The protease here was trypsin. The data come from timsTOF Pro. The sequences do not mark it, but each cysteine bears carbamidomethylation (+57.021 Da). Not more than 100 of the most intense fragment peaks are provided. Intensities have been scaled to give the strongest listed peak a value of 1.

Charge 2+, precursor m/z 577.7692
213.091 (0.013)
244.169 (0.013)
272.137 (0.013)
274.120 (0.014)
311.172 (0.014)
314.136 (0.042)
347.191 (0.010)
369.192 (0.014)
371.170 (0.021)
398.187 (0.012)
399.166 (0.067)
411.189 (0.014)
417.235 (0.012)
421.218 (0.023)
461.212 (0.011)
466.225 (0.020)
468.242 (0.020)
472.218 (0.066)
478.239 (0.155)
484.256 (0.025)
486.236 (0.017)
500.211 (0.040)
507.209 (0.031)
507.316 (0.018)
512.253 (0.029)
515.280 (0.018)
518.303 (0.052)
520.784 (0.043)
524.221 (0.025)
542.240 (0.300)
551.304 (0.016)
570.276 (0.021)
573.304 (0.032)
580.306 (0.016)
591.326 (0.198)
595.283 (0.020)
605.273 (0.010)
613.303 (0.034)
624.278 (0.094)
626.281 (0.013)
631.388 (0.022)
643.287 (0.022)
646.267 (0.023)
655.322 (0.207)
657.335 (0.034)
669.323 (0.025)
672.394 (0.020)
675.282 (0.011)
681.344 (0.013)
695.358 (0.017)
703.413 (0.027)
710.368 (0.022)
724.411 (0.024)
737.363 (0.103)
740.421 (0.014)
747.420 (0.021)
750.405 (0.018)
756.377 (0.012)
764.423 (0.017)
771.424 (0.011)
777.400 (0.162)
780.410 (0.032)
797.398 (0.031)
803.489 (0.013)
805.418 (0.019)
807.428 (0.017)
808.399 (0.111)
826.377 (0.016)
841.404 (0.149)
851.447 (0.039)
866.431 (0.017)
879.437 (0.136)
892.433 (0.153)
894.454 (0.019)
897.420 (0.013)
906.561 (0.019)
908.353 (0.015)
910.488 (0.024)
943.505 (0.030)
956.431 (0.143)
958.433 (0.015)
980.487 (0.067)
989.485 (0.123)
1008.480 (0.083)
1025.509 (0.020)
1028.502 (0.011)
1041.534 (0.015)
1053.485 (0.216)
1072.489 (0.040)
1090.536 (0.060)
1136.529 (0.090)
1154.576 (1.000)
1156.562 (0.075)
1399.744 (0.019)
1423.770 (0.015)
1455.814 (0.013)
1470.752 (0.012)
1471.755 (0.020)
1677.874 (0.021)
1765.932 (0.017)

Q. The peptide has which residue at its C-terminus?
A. The residue is arginine (R).

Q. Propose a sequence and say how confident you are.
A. TPDWLGYM(ox)R (near certain)

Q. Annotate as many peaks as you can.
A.
314.136 b3
399.166 internal-PDW
421.218 y3-64
472.218 a4
478.239 y4-64
500.211 b4
512.253 internal-PDWL
542.240 y4
591.326 y5-64
595.283 b5-18
613.303 b5
655.322 y5
777.400 y6-64
841.404 y6
892.433 y7-64
956.431 y7
989.485 y8-64
1053.485 y8

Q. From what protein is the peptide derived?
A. Phosphofurin acidic cluster sorting protein 1 (Pacs1, Q8K212), residues 648 to 656; it is shared, with other genes numbering 1.

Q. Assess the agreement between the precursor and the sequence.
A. Theoretical m/z 577.7686; mass error +1.1 ppm.

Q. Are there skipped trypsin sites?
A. No missed sites.

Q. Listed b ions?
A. b3, b4 and b5.